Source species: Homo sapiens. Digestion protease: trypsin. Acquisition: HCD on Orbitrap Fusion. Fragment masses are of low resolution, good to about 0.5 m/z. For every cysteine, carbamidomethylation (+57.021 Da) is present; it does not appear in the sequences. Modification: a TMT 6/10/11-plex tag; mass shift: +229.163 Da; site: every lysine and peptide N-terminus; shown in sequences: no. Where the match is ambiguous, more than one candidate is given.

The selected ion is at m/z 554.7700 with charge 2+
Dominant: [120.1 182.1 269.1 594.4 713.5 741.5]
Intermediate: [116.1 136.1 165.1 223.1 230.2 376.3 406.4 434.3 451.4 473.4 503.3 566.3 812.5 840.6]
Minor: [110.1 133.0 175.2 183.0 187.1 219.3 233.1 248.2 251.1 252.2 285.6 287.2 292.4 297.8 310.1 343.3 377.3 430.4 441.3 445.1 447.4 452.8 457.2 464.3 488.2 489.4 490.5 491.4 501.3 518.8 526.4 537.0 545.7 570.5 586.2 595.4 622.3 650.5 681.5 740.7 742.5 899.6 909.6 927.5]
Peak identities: immonium F (120.1); immonium Y (136.1); y1 (182.1); y2-H2O (251.1); y2 (269.1); b1 (287.2); a2 (406.4); b2 (434.3); a3 (566.3); b3 (594.4); b3 isotope (595.4); a4 (713.5); b4 (741.5); b4 isotope (742.5); a5 (812.5); b5 (840.6); b6 (927.5)
First choice: GFCFVSY
Confidence: 99%
Precursor mass error: -0.7 ppm; Matched intensity: 66%; Cleavages seen: 6 of 6; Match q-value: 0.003; Protein match: Aminopeptidase B (RNPEP, Q9H4A4); Location: 417-423; Taxon: Homo sapiens